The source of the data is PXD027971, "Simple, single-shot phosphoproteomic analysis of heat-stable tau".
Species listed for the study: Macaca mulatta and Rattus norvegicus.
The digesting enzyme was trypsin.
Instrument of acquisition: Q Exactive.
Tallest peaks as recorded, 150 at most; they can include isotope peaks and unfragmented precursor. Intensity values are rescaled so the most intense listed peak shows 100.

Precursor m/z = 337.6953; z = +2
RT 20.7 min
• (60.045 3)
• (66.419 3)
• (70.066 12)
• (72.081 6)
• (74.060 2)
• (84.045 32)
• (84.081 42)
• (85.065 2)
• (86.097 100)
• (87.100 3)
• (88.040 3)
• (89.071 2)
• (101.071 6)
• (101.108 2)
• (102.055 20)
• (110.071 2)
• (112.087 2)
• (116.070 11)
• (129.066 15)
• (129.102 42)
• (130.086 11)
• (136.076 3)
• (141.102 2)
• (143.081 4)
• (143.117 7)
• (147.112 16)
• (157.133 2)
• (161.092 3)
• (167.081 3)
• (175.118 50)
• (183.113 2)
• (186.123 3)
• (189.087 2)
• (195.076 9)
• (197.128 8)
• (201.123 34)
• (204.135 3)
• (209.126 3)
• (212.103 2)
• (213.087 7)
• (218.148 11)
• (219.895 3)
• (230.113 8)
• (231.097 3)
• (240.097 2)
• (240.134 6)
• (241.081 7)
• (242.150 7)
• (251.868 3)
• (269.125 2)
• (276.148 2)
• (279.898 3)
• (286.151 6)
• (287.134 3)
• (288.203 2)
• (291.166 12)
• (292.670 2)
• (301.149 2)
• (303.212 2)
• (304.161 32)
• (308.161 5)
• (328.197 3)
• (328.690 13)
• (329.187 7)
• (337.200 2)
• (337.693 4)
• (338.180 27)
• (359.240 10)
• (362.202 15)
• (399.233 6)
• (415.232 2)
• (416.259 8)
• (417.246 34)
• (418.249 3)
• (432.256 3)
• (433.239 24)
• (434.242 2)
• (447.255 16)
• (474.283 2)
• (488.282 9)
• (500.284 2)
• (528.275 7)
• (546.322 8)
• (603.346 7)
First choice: AGLAASGK
ID confidence: confident, 99%
Modified residues: none
Molecular formula: C28H51N9O10
Error: +0.2 ppm
Explained intensity: 44%
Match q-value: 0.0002
Species: Macaca mulatta
Annotation:
60.05	imm(S)
84.08	imm(K-NH3)
86.10	imm(L/I)
87.10	imm(L/I) M+1
101.07	a2
101.11	imm(K)
129.07	b2
129.10	y1-H2O
130.09	y1-NH3
147.11	y1
186.12	y2-H2O
204.14	y2
212.10	internal AAS-H2O
230.11	internal AAS
242.15	b3
287.13	internal AASG
291.17	y3
328.69	precursor-H2O²⁺
337.69	precursor²⁺
362.20	y4
415.23	y5-H2O
433.24	y5
434.24	y5 M+1
500.28	a7
528.28	b7
546.32	y6
603.35	y7